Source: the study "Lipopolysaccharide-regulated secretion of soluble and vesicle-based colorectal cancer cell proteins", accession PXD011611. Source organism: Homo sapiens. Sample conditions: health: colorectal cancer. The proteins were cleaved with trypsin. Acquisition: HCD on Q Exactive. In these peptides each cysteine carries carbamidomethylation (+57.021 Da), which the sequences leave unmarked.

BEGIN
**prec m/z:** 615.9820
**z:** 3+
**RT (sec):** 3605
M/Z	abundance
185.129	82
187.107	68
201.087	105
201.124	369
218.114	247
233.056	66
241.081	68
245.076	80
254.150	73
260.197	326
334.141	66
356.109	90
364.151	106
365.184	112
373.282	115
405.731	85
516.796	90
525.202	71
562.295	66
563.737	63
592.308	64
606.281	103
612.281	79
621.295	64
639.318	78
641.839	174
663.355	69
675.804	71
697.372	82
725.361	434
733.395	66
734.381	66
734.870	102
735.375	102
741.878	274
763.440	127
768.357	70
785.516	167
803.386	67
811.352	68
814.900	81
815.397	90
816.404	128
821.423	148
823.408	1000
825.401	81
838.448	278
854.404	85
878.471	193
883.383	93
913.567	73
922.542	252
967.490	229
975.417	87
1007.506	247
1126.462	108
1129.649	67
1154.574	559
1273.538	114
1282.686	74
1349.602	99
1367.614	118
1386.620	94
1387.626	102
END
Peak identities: 260.197 y2 +LK, 373.282 y3 +I, 763.440 y6 +ENF, 878.471 y7 +D, 1007.506 y8 +E, 1154.574 y9 +F, 641.839 y10^2 +K, 741.878 y12^2 +GE(me), 823.408 y13^2 +Y, 201.124 b2 +SI, 814.900 y13-NH3^2, 821.423 b7-H2O, 201.087 GE(me) internal, 245.076 ED internal, 364.151 YGE(me) internal, 815.397 y13-NH3^2+i
Sequence: SIYGE(me)KFEDENFILK
Est. probability: 85%
PTMs: methylation on E5; Bonds covered: 9 of 14; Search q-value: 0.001; Protein: Peptidyl-prolyl cis-trans isomerase A (PPIA, P62937); Observed mass: 1844.924 Da; Residues the ladder does not order: S1-I2, G4-E5, E10-F12, L14-K15